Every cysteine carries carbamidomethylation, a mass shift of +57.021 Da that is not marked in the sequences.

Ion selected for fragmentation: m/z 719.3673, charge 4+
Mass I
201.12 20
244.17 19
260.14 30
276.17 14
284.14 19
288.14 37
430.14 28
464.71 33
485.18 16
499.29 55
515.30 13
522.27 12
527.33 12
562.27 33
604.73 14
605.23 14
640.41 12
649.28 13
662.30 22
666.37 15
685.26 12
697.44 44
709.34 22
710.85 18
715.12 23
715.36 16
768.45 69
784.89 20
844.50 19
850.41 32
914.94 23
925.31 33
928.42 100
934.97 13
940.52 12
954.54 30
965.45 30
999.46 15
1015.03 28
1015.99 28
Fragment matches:
y5	562.27
y6 +F	709.34
y13^2	784.89
y14^2 +M	850.41
y15^2 +E	914.94
y16^2 +T	965.45
y17^2 +T	1015.99
b5	527.33
b6 +L	640.41
b7 +G	697.44
b8 +F	844.50
b18^2	1015.03
b10-NH3^2	515.30
precursor-NH3^4	715.12
Sequence: RILSGLGFTTEMQQRPVNHFSGGWR (confidence 0.90)
Formula: C127H196N40O35S | Calculated monoisotopic mass: 2873.4507 Da | Mass error: -3.7 ppm | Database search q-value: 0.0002 | Observed mass: 2873.440 Da | Residues whose order the peaks leave open: R1-G5, Q13-N18, S21-R25

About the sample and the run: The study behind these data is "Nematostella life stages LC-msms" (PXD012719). The biological material was derived from Nematostella vectensis. The digestion used trypsin. Acquired on Q Exactive with HCD.